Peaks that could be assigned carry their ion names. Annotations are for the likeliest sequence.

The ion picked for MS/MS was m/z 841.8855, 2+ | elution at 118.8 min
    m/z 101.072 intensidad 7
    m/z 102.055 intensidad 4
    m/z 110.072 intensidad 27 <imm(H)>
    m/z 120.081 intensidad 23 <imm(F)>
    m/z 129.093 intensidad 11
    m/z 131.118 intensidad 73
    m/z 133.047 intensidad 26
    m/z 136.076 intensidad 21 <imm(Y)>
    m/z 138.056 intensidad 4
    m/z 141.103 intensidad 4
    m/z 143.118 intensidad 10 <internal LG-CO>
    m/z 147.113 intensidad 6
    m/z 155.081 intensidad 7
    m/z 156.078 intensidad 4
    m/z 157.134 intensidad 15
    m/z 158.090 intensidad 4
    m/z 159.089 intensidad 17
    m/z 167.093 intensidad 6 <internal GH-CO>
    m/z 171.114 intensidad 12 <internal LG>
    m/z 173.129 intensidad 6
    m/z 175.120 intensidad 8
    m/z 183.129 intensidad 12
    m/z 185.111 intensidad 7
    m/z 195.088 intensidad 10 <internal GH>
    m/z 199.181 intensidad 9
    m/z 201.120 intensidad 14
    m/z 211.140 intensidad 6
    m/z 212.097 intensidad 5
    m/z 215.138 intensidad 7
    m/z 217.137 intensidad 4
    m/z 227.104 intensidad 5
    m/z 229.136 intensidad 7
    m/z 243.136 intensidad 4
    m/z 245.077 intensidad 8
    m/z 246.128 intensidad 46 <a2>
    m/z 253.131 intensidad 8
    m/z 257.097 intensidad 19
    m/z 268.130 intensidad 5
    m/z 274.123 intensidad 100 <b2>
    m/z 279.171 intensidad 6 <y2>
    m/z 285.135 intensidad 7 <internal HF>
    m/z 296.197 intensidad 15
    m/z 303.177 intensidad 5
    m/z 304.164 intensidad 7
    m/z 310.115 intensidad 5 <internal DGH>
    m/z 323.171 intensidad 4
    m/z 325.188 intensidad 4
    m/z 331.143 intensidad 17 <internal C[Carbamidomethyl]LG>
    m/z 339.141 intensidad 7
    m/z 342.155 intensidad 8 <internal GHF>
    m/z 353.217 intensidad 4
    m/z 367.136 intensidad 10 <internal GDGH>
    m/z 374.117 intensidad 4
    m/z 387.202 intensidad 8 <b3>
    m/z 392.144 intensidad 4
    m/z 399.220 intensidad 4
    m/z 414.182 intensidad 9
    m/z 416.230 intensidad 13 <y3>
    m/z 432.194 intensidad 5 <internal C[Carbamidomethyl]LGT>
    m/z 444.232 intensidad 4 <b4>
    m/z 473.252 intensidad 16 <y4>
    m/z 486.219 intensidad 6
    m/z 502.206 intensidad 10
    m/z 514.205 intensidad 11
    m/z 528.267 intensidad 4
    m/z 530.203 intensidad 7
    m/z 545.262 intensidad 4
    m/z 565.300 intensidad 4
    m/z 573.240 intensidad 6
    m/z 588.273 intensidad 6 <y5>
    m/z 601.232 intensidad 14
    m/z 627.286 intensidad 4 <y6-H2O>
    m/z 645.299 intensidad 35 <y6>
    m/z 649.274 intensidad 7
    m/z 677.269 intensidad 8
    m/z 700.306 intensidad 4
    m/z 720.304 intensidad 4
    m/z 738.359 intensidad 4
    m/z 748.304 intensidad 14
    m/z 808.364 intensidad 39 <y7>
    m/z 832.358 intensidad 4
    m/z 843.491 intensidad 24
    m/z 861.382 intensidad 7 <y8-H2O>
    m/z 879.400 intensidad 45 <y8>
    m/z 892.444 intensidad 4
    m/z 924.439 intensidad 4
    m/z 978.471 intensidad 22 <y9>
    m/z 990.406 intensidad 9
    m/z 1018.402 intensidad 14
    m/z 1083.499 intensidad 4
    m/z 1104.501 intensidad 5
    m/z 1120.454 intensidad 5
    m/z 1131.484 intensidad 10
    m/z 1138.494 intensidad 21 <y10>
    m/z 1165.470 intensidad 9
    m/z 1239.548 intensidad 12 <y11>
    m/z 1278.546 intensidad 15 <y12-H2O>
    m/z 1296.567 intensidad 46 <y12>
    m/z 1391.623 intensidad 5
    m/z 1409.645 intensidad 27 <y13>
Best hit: LC[Carbamidomethyl]LGTC[Carbamidomethyl]VAYGDGHFI (0.99)
Modified residues: carbamidomethylation on C2 and carbamidomethylation on C6; Chemical formula: C74H111N19O22S2; Calculated monoisotopic mass: 1681.7592 Da; Share of listed intensity explained: 52%; Bonds covered: 12 of 14; From protein: Mucin-5B (MUC5B, Q9HC84); Residues: 890-904; Organism: Homo sapiens; Observed mass: 1681.756 Da; Order taken from the database: L1-C2, F14-I15

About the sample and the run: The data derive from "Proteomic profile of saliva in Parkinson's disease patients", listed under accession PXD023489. The sample comes from Homo sapiens. The sample: material: saliva. Proteins were cut into peptides with trypsin. Mass spectrometer: Q Exactive.